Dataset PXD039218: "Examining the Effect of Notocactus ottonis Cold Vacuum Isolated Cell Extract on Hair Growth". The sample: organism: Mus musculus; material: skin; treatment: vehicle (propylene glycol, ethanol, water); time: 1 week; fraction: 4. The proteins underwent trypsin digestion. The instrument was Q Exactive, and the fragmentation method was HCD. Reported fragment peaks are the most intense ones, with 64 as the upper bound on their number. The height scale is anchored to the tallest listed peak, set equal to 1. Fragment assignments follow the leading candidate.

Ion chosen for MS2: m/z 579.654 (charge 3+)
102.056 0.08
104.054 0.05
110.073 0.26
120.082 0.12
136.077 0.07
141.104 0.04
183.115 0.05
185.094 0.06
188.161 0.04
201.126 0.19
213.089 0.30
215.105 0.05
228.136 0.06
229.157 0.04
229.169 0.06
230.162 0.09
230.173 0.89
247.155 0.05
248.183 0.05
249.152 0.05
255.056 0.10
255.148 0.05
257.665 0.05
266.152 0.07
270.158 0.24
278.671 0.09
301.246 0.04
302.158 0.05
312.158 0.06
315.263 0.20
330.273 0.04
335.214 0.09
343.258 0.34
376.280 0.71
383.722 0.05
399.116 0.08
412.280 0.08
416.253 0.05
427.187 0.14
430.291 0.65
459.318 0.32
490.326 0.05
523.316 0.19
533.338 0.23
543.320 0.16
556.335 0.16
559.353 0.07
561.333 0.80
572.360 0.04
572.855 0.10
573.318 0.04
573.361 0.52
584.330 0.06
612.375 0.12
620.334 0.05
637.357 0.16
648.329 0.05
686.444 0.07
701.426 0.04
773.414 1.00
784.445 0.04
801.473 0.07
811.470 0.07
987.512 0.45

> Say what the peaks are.
y1 +K(+229.16) 376.280; y2 +M(+15.99) 523.316; y3 +N 637.357; b1 +(+229.16)-I 343.258; b2 +S 430.291; b3 +M 561.333; b5 +PD 773.414; b7 +VD 987.512; y2-CH4SO 459.318; y3-CH4SO 573.361; y3-NH3 620.334; y4-CH4SO 686.444; y5-CH4SO 801.473; b2-H2O 412.280; b3-H2O 543.320; a1 315.263; a3 533.338; internal PD-CO 185.094; internal PD 213.089; internal DV 215.105; internal LN 228.136; internal PDV 312.158; internal PDVD 427.187; immonium M 104.054; intact tag 230.173

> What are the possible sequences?
(+229.16)-ISMPDVDLNM(+15.99)K(+229.16)
Chance of being right: 99%

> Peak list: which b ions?
b1, b2, b3, b5 and b7.

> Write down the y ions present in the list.
y1, y2 and y3.

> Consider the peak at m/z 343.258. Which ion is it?
The ion at m/z 343.258 is b1, corresponding to the first residue (I), charge 1+.